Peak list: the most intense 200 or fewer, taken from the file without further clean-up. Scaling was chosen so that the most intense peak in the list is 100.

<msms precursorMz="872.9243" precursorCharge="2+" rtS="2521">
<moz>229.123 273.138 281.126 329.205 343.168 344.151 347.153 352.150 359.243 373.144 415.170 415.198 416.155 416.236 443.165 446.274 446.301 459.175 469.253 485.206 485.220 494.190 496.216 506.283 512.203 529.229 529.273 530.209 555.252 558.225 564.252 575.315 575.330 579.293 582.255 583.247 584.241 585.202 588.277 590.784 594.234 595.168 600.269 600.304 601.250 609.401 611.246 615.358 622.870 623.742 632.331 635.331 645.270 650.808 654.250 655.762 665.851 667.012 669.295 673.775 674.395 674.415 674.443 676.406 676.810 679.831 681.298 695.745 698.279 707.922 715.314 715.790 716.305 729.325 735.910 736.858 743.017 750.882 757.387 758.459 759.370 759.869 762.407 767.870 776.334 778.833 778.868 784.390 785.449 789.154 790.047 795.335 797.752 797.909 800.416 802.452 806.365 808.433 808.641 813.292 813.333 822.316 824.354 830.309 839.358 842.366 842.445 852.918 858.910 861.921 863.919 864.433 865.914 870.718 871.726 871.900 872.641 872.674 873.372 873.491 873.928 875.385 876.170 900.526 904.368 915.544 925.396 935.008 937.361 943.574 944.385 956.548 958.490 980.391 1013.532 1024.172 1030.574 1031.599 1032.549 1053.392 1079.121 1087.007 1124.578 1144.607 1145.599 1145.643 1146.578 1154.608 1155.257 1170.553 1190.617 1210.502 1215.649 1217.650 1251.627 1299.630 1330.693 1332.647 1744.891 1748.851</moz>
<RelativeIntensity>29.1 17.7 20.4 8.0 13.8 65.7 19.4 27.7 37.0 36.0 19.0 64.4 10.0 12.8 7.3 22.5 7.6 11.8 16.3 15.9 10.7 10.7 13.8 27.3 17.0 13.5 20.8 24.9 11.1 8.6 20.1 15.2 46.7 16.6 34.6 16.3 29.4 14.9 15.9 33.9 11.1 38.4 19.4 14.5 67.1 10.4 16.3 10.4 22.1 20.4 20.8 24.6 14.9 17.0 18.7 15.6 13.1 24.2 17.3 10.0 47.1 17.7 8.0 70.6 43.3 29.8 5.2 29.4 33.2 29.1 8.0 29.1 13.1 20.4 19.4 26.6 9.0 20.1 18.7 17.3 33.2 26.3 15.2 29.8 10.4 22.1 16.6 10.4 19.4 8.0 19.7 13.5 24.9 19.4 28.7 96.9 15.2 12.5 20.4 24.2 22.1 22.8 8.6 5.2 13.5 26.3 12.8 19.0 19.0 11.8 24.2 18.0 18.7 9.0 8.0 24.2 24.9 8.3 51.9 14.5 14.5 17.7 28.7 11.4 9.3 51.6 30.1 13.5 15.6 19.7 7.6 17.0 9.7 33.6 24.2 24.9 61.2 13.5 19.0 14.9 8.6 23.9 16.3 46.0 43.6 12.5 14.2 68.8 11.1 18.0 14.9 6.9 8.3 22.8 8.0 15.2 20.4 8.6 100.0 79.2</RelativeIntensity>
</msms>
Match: DIDAN[Deamidated]ANDLQVESLAR (fairly high, 90%); or DIDANANDLQVESLAR picked at isotope +1 (very low, 10%)
Molecular formula: C71H117N21O30; Precursor mass error: +3.7 ppm; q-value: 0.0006; Precursor neutral mass: 1743.834 Da
Fragment ions (best match): 229.123 b2 | 344.151 b3 | 359.243 y3 | 446.274 y4 | 512.203 b5-H2O | 530.209 b5 | 575.315 y5 | 583.247 b6-H2O | 601.250 b6 | 665.851 y12^2 | 674.395 y6 | 698.279 b7-NH3 | 802.452 y7 | 813.292 b8-NH3 | 830.309 b8 | 863.919 parent-H2O^2 | 915.544 y8 | 925.396 b9-H2O | 1013.532 y9-NH3 | 1030.574 y9 | 1144.607 y10 | 1170.553 b11 | 1215.649 y11 | 1330.693 y12

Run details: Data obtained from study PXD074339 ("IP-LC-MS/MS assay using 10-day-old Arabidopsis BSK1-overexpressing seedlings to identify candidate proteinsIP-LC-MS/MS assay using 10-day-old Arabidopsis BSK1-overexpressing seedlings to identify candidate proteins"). Sampled organism(s): Arabidopsis thaliana. The sample: material: seedlings; time: 10 days; extract: anti-GFP immunoprecipitation. Enzymatic digestion was performed using trypsin. Fragmentation: CID; instrument: timsTOF Pro.